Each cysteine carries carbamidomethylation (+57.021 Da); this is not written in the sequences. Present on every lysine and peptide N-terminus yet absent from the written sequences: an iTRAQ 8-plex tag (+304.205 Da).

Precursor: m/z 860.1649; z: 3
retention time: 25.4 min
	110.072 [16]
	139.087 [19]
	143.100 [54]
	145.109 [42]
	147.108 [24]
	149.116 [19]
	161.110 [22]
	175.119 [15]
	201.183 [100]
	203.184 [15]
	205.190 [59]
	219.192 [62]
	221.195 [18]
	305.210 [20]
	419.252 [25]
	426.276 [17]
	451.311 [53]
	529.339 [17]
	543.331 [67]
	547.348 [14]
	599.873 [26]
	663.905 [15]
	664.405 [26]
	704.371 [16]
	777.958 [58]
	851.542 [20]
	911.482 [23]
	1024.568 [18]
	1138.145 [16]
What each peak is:
m/z 451.31: y1
m/z 911.48: y6
m/z 1024.57: y7
m/z 419.25: b1
m/z 851.54: b2
m/z 426.28: b2(2+)
m/z 543.33: b4(2+)
m/z 599.87: b5(2+)
m/z 663.91: b6(2+)
m/z 777.96: b8(2+)
m/z 110.07: H immonium
m/z 305.21: whole tag
Potential peptides:
1. NKPHIQLDIGSGQMK, probability 0.99
Modifications: only the fixed ones
Elemental formula: C92[13C]21H192N31[15N]3O31S
Explained intensity: 40%
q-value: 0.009
From protein: Endoplasmic reticulum chaperone BIP (GRP78, B7U616)
Protein's organism: Ctenopharyngodon idella
Measured neutral mass: 2577.473 Da
Order not fixed by the main ion series: P3-H4, L7-D8, G10-M14

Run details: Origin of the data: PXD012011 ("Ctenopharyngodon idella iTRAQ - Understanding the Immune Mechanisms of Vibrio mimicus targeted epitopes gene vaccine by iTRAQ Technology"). The sample was sourced from Ctenopharyngodon idella. Grass carp were immunised with a targeted-epitope gene vaccine against Vibrio mimicus and the host proteome was compared with a control using iTRAQ labelling. The samples were the same as those used for RNA sequencing. Digest: trypsin. MS/MS acquired on Q Exactive.